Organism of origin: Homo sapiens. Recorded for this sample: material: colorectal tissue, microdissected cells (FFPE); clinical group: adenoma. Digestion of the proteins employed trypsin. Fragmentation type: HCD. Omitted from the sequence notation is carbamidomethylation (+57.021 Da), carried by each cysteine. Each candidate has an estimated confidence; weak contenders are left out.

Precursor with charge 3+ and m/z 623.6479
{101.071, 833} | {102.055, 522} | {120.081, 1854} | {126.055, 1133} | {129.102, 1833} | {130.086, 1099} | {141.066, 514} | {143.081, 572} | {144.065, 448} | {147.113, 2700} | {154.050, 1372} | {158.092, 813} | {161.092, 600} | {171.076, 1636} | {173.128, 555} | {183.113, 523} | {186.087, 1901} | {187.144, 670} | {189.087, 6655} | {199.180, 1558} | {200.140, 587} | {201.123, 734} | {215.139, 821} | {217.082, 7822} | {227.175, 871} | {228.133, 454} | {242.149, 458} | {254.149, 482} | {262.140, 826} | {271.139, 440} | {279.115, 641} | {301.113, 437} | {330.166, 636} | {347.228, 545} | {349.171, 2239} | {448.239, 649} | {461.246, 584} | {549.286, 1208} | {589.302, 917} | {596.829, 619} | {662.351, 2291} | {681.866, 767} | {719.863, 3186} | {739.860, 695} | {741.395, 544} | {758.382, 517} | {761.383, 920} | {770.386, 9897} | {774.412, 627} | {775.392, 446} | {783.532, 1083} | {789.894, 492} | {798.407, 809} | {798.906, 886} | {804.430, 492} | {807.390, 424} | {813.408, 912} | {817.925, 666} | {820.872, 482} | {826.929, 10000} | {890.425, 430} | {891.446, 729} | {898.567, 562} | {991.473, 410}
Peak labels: 147.113 is y1+ +K | 262.140 is y2+ +D | 349.171 is y3+ +S | 448.239 is y4+ +V | 549.286 is y5+ +T | 596.829 is y11++ | 662.351 is y12++ +M | 719.863 is y13++ +D | 770.386 is y14++ +T | 826.929 is y15++ +I | 891.446 is y16++ +E | 217.082 is b2+ +SE | 330.166 is b3+ +I | 129.102 is y1-H2O+ | 130.086 is y1-NH3+ | 761.383 is y14-H2O++ | 817.925 is y15-H2O++ | 189.087 is a2+ | 173.128 is int(TV-CO) | 183.113 is int(TV-H2O) | 187.144 is int(IT-CO) | 201.123 is int(TV) | 215.139 is int(IT) | 102.055 is imm E
Peptide candidates: {"SEITDMVRSSTITVSDK": "99%"}
Chemical formula: C76H133N21O31S
Bond coverage: 11 of 16
Species: Homo sapiens
Order not shown by the fragments: V7-I12